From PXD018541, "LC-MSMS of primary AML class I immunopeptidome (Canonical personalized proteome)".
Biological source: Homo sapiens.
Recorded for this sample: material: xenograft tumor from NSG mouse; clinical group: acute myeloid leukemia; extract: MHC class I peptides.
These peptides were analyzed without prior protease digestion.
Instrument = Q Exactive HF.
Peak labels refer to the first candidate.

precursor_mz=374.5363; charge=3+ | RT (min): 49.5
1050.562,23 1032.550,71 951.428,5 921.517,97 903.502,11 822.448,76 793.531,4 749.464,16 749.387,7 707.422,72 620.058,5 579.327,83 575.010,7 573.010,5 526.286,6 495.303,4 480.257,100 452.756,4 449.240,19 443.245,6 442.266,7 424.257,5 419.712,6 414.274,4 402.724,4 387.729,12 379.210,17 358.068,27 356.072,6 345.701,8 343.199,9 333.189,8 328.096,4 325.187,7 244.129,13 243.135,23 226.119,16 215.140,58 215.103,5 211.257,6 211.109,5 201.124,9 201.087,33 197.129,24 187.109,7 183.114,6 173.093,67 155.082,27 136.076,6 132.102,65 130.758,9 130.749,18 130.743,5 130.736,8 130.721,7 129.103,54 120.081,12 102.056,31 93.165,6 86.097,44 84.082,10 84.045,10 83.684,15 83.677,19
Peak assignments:
379.21 y3
480.26 y4
579.33 y5
707.42 y6
822.45 y7
921.52 y8
1050.56 y9
201.09 b2
345.70 y6-NH3^2
402.72 y7-H2O^2
903.50 y8-H2O
1032.55 y9-H2O
173.09 a2
183.11 internal-VT-H2O
187.11 internal-VD-CO
201.12 internal-VT
215.10 internal-VD
244.13 internal-DK
343.20 internal-VDK
442.27 internal-VDKV
84.05 immonium E-H2O
84.08 immonium K-NH3
102.06 immonium E
120.08 immonium F
Best match: AEVDKVTGRF
Reliability: 0.99
Mods: none
Calculated monoisotopic mass: 1120.5877 Da
Backbone bonds with an ion: 7 of 9
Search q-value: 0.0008
Protein match: Small ribosomal subunit protein eS21 (RPS21, P63220)
Taxon: Homo sapiens
Residues whose order the peaks leave open: G8-F10